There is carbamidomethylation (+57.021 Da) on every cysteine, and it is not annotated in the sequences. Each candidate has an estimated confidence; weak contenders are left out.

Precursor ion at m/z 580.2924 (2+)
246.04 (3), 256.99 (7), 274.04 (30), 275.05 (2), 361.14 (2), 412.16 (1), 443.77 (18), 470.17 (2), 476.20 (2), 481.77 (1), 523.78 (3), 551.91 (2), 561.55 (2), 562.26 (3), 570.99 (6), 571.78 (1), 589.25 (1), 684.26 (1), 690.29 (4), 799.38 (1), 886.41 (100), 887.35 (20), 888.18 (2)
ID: LCPVTLDGER
Est. probability: 0.99
Elemental formula: C48H82N14O17S
Theoretical neutral mass: 1158.5703 Da
Precursor mass error: -0.1 ppm
Matched intensity: 89%
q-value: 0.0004
Measured neutral mass: 1158.570 Da
Termini: one end was not made by the enzyme
Residues whose order the peaks leave open: P3-V4, T5-L6, G8-R10
Fragment annotation:
246.04 3 a2
256.99 7 b2-17
274.04 30 b2
275.05 2 unassigned
361.14 2 y3
412.16 1 unassigned
443.77 18 y8^2
470.17 2 b4
476.20 2 y4
481.77 1 unassigned
523.78 3 y9^2
551.91 2 unassigned
561.55 2 unassigned
562.26 3 unassigned
570.99 6 unassigned
571.78 1 unassigned
589.25 1 unassigned
684.26 1 unassigned
690.29 4 y6
799.38 1 b7
886.41 100 y8
887.35 20 y8+i
888.18 2 unassigned

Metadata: The sample: run type: standard; material: synthetic tryptic peptide pool. How were the spectra acquired? On Orbitrap Fusion ETD, using CID. Fragments were measured at unit resolution, so match them within 0.5 m/z. No biological sample was used; the peptides were synthesised.